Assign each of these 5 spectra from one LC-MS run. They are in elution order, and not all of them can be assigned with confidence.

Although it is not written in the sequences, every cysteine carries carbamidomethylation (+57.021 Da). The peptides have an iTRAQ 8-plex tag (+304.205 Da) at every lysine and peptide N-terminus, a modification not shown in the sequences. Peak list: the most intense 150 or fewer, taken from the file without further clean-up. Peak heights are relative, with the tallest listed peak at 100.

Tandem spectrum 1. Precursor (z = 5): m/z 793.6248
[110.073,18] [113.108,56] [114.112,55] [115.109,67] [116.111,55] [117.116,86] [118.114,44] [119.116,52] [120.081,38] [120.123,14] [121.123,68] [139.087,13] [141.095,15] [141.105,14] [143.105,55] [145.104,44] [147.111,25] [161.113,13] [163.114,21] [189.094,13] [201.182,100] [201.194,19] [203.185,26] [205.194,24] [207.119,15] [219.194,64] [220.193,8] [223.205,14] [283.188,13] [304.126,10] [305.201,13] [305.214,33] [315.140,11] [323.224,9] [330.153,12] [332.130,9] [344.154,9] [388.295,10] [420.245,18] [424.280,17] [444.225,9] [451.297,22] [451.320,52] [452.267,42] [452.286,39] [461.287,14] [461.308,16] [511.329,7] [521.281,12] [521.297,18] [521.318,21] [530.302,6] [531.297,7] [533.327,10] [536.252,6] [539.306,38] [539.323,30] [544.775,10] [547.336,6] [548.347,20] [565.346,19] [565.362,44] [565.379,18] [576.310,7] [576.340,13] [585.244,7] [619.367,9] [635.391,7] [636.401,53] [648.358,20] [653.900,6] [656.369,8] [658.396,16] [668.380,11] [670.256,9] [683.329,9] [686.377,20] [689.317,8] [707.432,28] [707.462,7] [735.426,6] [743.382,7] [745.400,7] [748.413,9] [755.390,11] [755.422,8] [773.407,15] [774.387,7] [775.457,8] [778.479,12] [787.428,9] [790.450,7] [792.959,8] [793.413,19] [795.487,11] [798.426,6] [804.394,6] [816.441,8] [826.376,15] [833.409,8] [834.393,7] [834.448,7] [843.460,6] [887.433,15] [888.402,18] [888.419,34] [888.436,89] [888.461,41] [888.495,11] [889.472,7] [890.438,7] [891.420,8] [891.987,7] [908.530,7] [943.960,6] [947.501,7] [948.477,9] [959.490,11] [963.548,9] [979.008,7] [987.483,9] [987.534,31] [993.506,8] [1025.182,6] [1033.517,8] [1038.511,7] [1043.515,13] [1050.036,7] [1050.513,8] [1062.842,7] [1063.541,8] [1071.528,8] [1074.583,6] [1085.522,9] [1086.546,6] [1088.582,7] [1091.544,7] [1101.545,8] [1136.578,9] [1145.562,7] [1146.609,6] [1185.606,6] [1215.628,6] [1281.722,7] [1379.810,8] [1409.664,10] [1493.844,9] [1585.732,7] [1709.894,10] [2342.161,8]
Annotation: 451.32 is y1 +K; 565.36 is y2 +N; 283.19 is y2 2+; 636.40 is y3 +A; 707.43 is y4 +A; 778.48 is y5 +A; 959.49 is y19 3+; 452.29 is b1 +F; 539.31 is b2 +S; 686.38 is b3 +F; 773.41 is b4 +S; 888.44 is b5 +D; 1145.56 is b8 +VTG; 1086.55 is b22 3+; 619.37 is y3-NH3; 1074.58 is y8-H2O; 1146.61 is y9-NH3; 521.30 is b2-H2O; 668.38 is b3-H2O; 755.39 is b4-H2O; 424.28 is a1; 658.40 is a3; 748.41 is int KDEA; 305.21 is cleaved tag; 113.11 is reporter; 114.11 is reporter; 115.11 is reporter; 116.11 is reporter; 117.12 is reporter; 118.11 is reporter; 119.12 is reporter; 121.12 is reporter
Best hit: FSFSDVTGSEDTDKKDEAAENAAANK
Match confidence: very likely
Precursor mass error: +11.5 ppm | Protein's organism: Arachis hypogaea

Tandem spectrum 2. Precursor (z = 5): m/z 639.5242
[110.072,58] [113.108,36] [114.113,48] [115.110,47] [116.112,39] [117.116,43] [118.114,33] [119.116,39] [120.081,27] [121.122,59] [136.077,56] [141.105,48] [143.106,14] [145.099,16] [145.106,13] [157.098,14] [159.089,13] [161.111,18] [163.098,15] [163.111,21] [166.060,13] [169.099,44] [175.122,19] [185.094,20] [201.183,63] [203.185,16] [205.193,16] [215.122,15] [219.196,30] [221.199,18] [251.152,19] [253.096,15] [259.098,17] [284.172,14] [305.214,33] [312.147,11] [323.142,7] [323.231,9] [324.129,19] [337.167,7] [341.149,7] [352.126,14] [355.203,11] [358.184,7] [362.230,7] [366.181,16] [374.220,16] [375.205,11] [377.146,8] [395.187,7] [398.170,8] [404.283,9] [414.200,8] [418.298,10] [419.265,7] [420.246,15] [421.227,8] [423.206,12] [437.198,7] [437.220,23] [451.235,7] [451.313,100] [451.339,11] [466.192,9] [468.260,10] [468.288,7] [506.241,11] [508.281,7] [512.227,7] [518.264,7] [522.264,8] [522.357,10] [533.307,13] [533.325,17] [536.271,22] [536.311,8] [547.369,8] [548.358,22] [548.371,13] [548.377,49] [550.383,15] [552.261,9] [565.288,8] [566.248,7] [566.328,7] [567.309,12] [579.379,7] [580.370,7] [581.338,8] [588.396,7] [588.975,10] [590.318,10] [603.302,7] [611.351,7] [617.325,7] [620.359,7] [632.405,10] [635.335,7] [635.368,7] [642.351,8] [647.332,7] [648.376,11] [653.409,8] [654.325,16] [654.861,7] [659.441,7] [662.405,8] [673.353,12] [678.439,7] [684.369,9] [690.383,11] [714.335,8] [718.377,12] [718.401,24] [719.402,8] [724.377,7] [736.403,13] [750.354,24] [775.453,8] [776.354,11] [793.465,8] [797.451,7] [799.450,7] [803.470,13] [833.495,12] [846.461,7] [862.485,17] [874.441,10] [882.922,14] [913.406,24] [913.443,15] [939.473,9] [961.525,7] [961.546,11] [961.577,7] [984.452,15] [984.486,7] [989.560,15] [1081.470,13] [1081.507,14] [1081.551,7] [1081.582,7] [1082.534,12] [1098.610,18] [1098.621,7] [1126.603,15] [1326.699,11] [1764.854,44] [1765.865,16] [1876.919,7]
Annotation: 451.31 is y1 +K; 548.37 is y2 +P; 862.49 is y5 +ANE; 420.25 is b1 +D; 690.38 is b3 +RN; 803.47 is b4 +L; 989.56 is b5 +W; 1126.60 is b6 +H; 1326.70 is b8 +LS; 1764.85 is b12; 882.92 is b12 2+; 939.47 is b13 2+ +I; 673.35 is b3-NH3; 611.35 is b7-H2O 2+; 654.86 is b8-H2O 2+; 874.44 is b12-NH3 2+; 961.55 is a5; 1098.61 is a6; 324.13 is int HEG; 110.07 is immonium H; 159.09 is immonium W; 305.21 is cleaved tag; 113.11 is reporter; 114.11 is reporter; 115.11 is reporter; 116.11 is reporter; 117.12 is reporter; 118.11 is reporter; 119.12 is reporter; 121.12 is reporter; 1765.87 is b12 iso1
Best hit: DRNLWHLSHEGDILEDPANEPK
Match confidence: near certain
Precursor mass error: -17.7 ppm

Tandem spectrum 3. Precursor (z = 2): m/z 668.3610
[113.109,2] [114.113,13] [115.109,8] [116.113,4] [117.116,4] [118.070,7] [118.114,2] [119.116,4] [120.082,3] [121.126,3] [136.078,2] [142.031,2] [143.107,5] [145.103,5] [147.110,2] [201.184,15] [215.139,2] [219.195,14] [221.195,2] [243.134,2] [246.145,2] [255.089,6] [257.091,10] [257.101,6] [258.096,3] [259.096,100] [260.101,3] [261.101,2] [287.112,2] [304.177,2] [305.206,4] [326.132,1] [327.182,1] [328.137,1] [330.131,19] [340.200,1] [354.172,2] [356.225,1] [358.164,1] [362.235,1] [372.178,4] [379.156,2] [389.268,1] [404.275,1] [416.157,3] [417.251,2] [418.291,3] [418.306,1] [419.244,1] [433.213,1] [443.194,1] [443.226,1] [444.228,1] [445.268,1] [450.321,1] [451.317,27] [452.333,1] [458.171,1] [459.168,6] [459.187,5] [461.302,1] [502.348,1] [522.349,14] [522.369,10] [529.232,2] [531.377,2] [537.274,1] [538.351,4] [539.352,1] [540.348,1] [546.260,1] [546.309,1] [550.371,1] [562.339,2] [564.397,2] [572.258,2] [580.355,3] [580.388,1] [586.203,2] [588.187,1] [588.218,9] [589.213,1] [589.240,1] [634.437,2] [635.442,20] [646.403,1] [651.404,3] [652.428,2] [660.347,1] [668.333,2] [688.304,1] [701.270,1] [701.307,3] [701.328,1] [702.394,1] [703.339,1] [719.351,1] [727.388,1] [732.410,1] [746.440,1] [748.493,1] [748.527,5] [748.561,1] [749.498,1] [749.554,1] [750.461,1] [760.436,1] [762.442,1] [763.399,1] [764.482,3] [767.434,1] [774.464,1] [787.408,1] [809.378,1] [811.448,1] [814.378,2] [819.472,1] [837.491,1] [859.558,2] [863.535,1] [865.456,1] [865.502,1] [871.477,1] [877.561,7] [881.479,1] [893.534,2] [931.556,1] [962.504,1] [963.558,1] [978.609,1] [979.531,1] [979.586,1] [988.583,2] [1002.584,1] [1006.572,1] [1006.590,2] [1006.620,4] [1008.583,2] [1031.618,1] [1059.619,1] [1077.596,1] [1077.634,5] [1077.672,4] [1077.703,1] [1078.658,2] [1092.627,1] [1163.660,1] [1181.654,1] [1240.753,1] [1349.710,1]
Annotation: no assignments
Best hit: no peptide assigned

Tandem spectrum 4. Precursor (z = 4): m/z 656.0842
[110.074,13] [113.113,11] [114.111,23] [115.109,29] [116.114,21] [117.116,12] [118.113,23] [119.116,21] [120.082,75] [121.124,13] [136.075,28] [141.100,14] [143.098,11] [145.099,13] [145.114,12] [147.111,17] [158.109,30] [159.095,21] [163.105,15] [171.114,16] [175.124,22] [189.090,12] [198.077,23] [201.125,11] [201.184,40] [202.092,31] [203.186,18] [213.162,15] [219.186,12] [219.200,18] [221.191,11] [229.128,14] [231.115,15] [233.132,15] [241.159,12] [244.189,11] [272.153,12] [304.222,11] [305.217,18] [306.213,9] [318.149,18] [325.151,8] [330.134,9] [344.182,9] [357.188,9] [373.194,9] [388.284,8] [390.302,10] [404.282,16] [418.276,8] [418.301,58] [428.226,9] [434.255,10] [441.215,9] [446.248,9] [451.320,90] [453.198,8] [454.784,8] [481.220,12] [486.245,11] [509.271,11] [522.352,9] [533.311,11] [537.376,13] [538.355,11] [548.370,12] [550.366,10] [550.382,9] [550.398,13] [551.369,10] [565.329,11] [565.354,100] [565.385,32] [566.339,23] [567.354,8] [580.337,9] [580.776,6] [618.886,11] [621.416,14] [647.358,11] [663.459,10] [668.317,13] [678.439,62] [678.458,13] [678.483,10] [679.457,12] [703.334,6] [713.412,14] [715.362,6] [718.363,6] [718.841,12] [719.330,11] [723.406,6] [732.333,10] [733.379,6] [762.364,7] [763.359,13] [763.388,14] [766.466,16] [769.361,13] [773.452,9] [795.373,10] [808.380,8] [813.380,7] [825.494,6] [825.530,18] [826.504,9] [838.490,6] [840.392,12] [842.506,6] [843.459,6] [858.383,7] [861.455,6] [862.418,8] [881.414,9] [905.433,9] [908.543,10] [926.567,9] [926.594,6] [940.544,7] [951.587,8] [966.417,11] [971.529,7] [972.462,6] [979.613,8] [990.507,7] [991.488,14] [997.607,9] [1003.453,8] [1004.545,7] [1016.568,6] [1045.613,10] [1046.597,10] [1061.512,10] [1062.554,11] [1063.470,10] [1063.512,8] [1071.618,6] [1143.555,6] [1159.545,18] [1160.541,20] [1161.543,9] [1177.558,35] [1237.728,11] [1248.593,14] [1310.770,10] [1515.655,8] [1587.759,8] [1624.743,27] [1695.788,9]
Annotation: 446.25 is y3 +RDR; 1177.56 is y10; 1248.59 is y11 +A; 668.32 is y12 2+ +S; 718.84 is y13 2+ +T; 769.36 is y14 2+ +T; 1624.74 is y15 +S; 1695.79 is y16 +A; 972.46 is y18 2+ +FT; 418.30 is b1 +L; 565.35 is b2 +F; 678.46 is b3 +L; 825.53 is b4 +F; 926.57 is b5 +T; 997.61 is b6 +A; 732.33 is y6-NH3; 966.42 is y8-NH3; 1063.47 is y9-NH3; 1159.55 is y10-H2O; 1160.54 is y10-NH3; 580.78 is y10-NH3 2+; 908.54 is b5-H2O; 390.30 is a1; 537.38 is a2; 509.27 is int FLFT; 113.11 is reporter; 114.11 is reporter; 115.11 is reporter; 116.11 is reporter; 117.12 is reporter; 118.11 is reporter; 119.12 is reporter; 1161.54 is y10-NH3 iso1
Best hit: LFLFTASTTSAPPSFSTDRDR
Match confidence: near certain
Precursor mass error: -13.8 ppm

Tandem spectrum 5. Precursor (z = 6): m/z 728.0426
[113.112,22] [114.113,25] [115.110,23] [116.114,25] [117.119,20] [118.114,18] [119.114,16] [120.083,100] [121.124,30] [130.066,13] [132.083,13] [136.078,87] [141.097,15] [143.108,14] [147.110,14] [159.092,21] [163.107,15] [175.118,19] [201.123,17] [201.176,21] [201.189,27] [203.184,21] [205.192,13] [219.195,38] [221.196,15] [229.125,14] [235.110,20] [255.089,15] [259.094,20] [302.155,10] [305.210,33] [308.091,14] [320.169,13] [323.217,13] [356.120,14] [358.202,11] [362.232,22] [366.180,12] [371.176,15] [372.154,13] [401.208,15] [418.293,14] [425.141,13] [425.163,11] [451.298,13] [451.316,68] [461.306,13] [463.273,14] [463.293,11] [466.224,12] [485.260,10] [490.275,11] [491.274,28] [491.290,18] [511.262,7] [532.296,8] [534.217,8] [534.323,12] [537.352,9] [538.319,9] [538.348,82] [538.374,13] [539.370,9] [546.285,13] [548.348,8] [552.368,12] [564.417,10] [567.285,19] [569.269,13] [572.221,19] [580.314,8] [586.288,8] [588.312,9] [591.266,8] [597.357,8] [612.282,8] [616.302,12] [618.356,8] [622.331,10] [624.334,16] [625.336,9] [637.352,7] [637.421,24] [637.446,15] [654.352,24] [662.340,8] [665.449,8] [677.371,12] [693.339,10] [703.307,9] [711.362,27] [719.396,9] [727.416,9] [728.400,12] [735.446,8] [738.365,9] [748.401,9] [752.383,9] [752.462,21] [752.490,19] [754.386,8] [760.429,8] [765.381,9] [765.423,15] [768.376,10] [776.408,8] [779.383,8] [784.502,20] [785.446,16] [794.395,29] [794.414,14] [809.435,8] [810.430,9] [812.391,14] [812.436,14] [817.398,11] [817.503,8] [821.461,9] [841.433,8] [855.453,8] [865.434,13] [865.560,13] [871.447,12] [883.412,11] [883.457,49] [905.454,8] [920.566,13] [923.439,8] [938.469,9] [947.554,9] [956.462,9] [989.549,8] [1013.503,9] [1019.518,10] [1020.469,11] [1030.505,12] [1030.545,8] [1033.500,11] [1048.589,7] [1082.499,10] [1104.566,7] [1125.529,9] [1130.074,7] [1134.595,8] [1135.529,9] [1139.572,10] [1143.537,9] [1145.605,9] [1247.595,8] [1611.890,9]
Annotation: 451.32 is y1 +K; 538.35 is y2 +S; 637.42 is y3 +V; 784.50 is y4 +F; 947.55 is y5 +Y; 362.23 is b1 +G; 491.27 is b2 +E; 654.35 is b3 +Y; 711.36 is b4 +G; 883.46 is b6 +TA; 1030.51 is b7 +F; 693.34 is b4-H2O; 794.40 is b5-H2O; 865.43 is b6-H2O; 1130.07 is b15-H2O 2+; 463.27 is a2; 855.45 is a6; 372.15 is int QQD; 136.08 is immonium Y; 159.09 is immonium W; 113.11 is reporter; 114.11 is reporter; 115.11 is reporter; 116.11 is reporter; 117.12 is reporter; 118.11 is reporter; 119.11 is reporter
Best hit: GEYGTAFNPDMKEDLPSWLTQQDLAYFVSK
Match confidence: very likely
Precursor mass error: -3.8 ppm | Protein's organism: Arachis hypogaea

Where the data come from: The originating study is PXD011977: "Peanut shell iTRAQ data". Taxonomy: Arachis hypogaea. Recorded for this sample: run type: fraction series; material: shell; extract: high-pH reversed-phase peptide fraction; itraq channels: mixed treatment conditions. Digested with trypsin. MS used: TripleTOF 5600.